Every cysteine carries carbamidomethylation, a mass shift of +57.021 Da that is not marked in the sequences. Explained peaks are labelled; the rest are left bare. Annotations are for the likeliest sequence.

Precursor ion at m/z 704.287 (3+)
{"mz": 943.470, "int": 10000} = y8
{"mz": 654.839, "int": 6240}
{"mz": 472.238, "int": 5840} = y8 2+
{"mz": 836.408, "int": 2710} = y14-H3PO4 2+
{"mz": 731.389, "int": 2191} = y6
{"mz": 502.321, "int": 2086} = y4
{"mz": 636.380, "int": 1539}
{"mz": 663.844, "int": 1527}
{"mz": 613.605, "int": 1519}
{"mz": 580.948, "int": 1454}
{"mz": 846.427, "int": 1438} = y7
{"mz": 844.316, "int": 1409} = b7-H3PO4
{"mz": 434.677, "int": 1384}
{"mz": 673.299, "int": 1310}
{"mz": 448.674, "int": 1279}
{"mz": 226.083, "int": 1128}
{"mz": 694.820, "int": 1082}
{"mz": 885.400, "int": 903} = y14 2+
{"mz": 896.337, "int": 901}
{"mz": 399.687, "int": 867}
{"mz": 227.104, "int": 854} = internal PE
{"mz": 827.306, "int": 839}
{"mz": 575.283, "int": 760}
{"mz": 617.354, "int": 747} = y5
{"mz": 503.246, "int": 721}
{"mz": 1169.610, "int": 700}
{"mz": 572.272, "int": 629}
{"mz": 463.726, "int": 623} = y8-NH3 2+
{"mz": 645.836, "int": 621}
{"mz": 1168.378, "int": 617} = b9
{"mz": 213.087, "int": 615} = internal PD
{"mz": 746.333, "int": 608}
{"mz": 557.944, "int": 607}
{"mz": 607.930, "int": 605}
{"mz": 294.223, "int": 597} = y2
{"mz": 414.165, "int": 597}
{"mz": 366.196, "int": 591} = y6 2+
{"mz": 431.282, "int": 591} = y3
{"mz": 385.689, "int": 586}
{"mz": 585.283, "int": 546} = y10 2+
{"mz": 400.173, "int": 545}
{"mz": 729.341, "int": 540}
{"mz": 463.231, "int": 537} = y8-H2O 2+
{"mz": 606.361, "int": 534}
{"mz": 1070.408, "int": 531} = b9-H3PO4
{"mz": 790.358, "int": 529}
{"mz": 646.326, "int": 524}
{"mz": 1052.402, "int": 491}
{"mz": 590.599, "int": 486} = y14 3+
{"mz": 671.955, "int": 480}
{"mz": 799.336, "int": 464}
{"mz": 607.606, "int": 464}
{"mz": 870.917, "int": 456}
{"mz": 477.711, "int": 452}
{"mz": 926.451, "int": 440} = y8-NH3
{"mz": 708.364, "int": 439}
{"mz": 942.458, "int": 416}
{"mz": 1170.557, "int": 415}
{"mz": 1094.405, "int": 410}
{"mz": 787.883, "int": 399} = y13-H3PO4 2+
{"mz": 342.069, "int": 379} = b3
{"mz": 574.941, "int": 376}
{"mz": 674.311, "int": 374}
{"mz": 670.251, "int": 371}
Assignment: SSS[Phospho]PCR[Label:13C(6)]T[Phospho]PEPDNDAHLR[Label:13C(6)]
How sure: about even, 55%
Other possibilities: S[Phospho]SSPCR[Label:13C(6)]T[Phospho]PEPDNDAHLR[Label:13C(6)] - less likely, 20%; SS[Phospho]SPCR[Label:13C(6)]T[Phospho]PEPDNDAHLR[Label:13C(6)] - less likely, 20%
The site of the modification is ambiguous.
Taxon: Homo sapiens

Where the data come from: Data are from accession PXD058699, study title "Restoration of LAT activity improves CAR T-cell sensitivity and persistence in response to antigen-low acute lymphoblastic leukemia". The sample is from Homo sapiens. Sample conditions: strain: Jurkat (CD22BBz CAR clone) co-incubated with NALM6; material: cells; time: 15 min co-incubation; extract: phosphopeptides (TiO2 and Fe-NTA enrichment); fraction: high pH fraction 6. The enzyme used for digestion was trypsin. Fragmentation was carried out by HCD, with Q Exactive HF-X as the instrument.